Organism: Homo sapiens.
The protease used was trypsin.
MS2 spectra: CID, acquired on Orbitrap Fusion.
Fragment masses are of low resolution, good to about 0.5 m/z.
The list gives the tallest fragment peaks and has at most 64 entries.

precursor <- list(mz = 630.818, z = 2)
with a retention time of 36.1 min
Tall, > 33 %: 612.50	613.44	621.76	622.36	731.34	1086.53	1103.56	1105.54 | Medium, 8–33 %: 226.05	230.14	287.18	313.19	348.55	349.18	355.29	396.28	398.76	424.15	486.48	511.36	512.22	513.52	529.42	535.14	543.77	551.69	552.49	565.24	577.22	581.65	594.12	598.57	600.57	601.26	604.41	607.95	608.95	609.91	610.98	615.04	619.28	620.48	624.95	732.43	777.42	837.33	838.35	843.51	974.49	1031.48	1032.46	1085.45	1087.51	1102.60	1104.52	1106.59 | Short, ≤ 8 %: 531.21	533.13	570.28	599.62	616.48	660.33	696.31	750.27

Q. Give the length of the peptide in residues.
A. Length: 9 residues.

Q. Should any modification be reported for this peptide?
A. Yes, a TMT 6/10/11-plex tag on the N-terminus.

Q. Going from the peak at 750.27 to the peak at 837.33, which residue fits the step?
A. The difference is 87.06, which corresponds to serine (S), residue mass 87.03.

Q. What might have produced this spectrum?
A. (tmt)-GHSNAFQDR - 99%

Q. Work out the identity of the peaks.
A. 621.76 is parent-18^2, 1086.53 is b8, 348.55 is b5^2, 1087.51 is b8 iso1, 843.51 is b6, 287.18 is b1, 837.33 is y7, 974.49 is y8, 424.15 is b2, 619.28 is y5-17, 511.36 is b3, 396.28 is a2, 838.35 is y7 iso1, 565.24 is y4, 750.27 is y6, 696.31 is b5

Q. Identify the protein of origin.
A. Elongin-A (ELOA, Q14241), residues 213 to 221.

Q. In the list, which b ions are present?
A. b1, b2, b3, b5, b6 and b8.

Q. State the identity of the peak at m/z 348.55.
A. Ion b5^2 is the peak at m/z 348.55: the first 5 residues (GHSNA), charge 2+.

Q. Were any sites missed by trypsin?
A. Zero.